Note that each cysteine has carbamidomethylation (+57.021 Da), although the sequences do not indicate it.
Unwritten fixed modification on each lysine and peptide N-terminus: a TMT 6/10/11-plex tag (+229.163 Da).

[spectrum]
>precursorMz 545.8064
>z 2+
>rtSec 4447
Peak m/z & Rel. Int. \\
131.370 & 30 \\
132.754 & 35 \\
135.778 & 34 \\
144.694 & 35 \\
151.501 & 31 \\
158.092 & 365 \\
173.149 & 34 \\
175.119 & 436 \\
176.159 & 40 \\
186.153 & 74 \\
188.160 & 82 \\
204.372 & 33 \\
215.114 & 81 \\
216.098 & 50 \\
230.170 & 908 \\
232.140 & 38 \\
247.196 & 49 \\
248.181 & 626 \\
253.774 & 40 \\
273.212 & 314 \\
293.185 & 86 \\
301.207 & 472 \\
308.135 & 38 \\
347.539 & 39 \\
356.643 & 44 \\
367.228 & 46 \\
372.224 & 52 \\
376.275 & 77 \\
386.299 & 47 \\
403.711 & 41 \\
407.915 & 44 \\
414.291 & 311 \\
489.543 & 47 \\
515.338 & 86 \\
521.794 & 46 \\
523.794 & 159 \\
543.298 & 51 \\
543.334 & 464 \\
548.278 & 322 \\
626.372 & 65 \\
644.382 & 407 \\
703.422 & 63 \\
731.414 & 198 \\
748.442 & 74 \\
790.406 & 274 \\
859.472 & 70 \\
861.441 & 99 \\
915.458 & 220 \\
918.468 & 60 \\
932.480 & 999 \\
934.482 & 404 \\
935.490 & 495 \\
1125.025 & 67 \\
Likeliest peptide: ALETSQGR - 99%
PTMs: only the fixed ones; Theoretical neutral mass: 1089.5981 Da; Explained intensity: 53%; Bond coverage: 7 of 7; Neutral mass: 1089.598 Da
Peak identities: 175.119 -> y1, 232.140 -> y2, 548.278 -> y5, 790.406 -> y7, 301.207 -> b1, 414.291 -> b2, 543.334 -> b3, 644.382 -> b4, 731.414 -> b5, 859.472 -> b6, 158.092 -> y1-NH3, 215.114 -> y2-NH3, 626.372 -> b4-H2O, 273.212 -> a1, 386.299 -> a2, 515.338 -> a3, 703.422 -> a5, 216.098 -> internal SQ, 230.170 -> intact tag

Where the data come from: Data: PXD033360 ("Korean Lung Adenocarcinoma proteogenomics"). Material from Homo sapiens was analysed. The enzyme used for digestion was trypsin. Spectra were recorded on Q Exactive using HCD fragmentation.